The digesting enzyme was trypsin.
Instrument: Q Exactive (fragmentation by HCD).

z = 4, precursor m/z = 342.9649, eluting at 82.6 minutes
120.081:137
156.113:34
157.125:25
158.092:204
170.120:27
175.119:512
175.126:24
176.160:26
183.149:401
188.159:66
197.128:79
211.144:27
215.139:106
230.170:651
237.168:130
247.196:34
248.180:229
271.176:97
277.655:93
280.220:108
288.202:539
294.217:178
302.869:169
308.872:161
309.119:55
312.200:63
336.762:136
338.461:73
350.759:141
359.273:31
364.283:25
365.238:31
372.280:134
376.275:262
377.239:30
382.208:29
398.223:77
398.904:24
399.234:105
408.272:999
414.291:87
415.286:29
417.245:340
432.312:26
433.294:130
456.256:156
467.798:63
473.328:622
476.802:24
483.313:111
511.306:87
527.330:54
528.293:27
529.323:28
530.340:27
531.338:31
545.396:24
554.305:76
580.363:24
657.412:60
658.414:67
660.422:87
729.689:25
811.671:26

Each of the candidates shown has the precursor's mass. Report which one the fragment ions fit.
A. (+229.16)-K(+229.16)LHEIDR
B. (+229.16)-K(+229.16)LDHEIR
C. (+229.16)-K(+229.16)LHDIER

Pick B, (+229.16)-K(+229.16)LDHEIR. Matched b and y ion counts: 3 for A, 9 for B and 5 for C.

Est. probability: 99%
Labelled peaks:
175.12  y1 +R
288.20  y2 +I
417.25  y3 +E
554.31  y4 +H
277.66  y4^2+
294.22  b1^2+ +(+229.16)-K(+229.16)
350.76  b2^2+ +L
408.27  b3^2+ +D
476.80  b4^2+ +H
158.09  y1-NH3
271.18  y2-NH3
399.23  y3-H2O
467.80  b4-H2O^2+
338.46  p-H2O^4+
230.17  tag ion